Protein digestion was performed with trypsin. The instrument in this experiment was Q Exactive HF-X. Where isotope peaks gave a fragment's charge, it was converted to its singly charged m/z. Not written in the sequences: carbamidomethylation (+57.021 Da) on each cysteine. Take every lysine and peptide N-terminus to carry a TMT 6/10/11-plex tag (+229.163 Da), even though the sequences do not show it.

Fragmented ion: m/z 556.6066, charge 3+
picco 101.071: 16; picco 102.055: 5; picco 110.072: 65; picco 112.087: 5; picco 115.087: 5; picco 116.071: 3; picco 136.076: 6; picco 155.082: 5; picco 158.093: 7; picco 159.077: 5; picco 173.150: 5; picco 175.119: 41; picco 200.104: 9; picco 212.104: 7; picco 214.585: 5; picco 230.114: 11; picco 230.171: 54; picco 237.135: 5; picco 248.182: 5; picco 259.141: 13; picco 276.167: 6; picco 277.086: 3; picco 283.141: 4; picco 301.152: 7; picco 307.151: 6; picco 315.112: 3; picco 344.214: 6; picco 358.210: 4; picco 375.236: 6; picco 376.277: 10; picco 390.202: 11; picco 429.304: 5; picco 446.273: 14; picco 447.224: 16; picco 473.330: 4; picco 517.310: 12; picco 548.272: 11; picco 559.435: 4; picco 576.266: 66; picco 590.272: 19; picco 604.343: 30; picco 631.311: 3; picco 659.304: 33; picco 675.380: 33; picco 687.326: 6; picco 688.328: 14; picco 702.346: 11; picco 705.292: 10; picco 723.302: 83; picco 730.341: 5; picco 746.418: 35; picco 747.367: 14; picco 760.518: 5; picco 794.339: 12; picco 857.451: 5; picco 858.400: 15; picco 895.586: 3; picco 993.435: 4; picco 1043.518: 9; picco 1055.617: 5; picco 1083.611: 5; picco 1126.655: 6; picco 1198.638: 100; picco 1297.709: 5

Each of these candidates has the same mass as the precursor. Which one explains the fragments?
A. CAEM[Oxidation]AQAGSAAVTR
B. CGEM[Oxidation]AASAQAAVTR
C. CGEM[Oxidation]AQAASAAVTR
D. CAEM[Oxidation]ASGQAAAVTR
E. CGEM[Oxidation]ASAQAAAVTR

C, namely CGEM[Oxidation]AQAASAAVTR. Ion matches (b and y): 8 for A, 10 for B, 14 for C, 7 for D and 10 for E.

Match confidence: 0.99
Annotation: 101.07 [imm. Q], 102.06 [imm. E], 112.09 [imm. R-NH3], 158.09 [y1-NH3], 159.08 [AS internal], 175.12 [y1], 200.10 [AQ internal], 212.10 [AAS-H2O internal], 230.11 [AAS internal], 230.17 [tag ion], 259.14 [y2-NH3], 276.17 [y2], 277.09 [EM[Oxidation] internal], 301.15 [AASA internal], 358.21 [y3-NH3], 375.24 [y3], 390.20 [b1], 446.27 [y4], 447.22 [b2], 517.31 [y5], 548.27 [a3], 576.27 [b3], 604.34 [y6], 659.30 [b4-CH4SO], 675.38 [y7], 705.29 [b4-H2O], 723.30 [b4], 730.34 [b5-CH4SO], 746.42 [y8], 794.34 [b5], 857.45 [y9-NH3], 858.40 [b6-CH4SO], 993.44 [b7]